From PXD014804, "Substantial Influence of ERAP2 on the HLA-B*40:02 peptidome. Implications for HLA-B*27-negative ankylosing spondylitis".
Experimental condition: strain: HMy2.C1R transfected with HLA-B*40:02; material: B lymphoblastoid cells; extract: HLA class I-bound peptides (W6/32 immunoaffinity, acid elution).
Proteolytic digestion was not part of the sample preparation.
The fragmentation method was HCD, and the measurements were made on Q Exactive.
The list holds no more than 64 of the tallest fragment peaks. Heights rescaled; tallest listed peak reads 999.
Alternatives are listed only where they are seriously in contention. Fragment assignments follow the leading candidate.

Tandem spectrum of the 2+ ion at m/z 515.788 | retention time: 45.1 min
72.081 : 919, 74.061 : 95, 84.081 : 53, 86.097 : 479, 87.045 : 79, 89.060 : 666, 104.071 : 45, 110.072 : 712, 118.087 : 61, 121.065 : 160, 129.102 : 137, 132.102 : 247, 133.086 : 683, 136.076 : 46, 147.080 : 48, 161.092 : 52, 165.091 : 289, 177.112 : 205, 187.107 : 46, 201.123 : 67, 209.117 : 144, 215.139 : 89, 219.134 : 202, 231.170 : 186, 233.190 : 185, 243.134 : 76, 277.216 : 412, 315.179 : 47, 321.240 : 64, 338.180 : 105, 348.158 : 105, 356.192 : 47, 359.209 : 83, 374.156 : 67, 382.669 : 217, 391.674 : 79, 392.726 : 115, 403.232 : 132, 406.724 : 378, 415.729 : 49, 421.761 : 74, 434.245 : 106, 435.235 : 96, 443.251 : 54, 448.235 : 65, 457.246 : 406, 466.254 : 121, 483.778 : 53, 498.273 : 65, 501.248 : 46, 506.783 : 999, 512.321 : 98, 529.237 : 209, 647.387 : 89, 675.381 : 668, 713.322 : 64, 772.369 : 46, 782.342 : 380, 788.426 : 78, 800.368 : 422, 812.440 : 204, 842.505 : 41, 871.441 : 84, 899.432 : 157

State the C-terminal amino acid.
Valine, written V.

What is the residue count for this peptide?
Residue count: 8.

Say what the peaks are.
118.087,y1+ +V
219.134,y2+ +T
356.192,y3+ +H
512.321,b4+
675.381,b5+ +Y
812.440,b6+ +H
406.724,b6++
457.246,b7++ +T
201.123,y2-H2O+
338.180,y3-H2O+
501.248,y4-H2O+
647.387,a5+
506.783,prec-H2O++
215.139,internal EI-CO
243.134,internal EI
72.081,immonium V
74.061,immonium T
86.097,immonium L/I
110.072,immonium H
136.076,immonium Y

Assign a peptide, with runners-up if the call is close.
REILYHTV
Est. probability: 0.98

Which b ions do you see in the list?
b4, b5, b6 and b7.

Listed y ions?
y1, y2 and y3.

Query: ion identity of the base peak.
The m/z 506.783 peak is prec-H2O++, meaning the whole peptide after loss of water.

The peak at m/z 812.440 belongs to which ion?
The ion observed at m/z 812.440 is b6+. It represents the first 6 residues (REILYH), charge 1+.